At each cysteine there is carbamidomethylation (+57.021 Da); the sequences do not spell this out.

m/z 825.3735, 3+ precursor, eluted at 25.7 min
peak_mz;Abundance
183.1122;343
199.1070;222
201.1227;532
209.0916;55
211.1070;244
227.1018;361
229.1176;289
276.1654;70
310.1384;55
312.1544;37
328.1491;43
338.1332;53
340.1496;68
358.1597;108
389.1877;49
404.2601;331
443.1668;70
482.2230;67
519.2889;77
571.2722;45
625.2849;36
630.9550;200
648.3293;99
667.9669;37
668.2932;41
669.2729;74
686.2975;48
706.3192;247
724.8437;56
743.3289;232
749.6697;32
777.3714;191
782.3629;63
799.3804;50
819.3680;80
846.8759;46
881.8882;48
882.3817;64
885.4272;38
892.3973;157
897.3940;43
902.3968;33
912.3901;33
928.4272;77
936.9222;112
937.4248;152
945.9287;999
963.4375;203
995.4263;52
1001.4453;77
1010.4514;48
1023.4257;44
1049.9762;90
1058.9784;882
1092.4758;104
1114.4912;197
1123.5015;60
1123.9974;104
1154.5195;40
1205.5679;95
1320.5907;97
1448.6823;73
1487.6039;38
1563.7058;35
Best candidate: EVEPEPTEDKDLEADEEDTRK
P(correct): 99%
Formula: C101H160N26O46 | Monoisotopic mass: 2473.0980 Da | Mass error: +0.3 ppm | Bond coverage: 17 of 20 | Source protein: Eukaryotic translation initiation factor 2 subunit 2 (EIF2S2, P20042) | Residues: 43-63 | Species: Homo sapiens
Fragment assignments: 199.1070 = int. PT; 201.1227 = a2; 209.0916 = int. EP-H2O; 211.1070 = b2-H2O; 227.1018 = int. EP; 229.1176 = b2; 310.1384 = int. EPT-H2O; 328.1491 = int. EPT; 340.1496 = b3-H2O; 358.1597 = b3; 389.1877 = y6++; 404.2601 = y3; 482.2230 = y8++; 519.2889 = y4; 571.2722 = int. PTEDK; 648.3293 = y5; 669.2729 = int. PEPTED; 686.2975 = int. PTEDKD; 706.3192 = y18+++; 724.8437 = y12++; 777.3714 = y6; 782.3629 = b7; 819.3680 = prec-H2O+++; 846.8759 = y14++; 892.3973 = y7; 897.3940 = y15++; 936.9222 = y16-H2O++; 937.4248 = y16-NH3++; 945.9287 = y16++; 963.4375 = y8; 1001.4453 = y17-H2O++; 1010.4514 = y17++; 1049.9762 = y18-H2O++; 1058.9784 = y18++; 1092.4758 = y9; 1114.4912 = y19-H2O++; 1123.5015 = y19++; 1123.9974 = y19++ 13C; 1154.5195 = b10; 1205.5679 = y10; 1320.5907 = y11; 1448.6823 = y12; 1563.7058 = y13

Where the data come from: Organism(s): Homo sapiens. Sample conditions: strain: K562; treatment: none (nuclear proteome); extract: nuclear extract, FASP digest; method: label-free, SAX fractionation; fraction: SAX pH 3. For digestion, trypsin was used. Tandem mass spectra were obtained by HCD.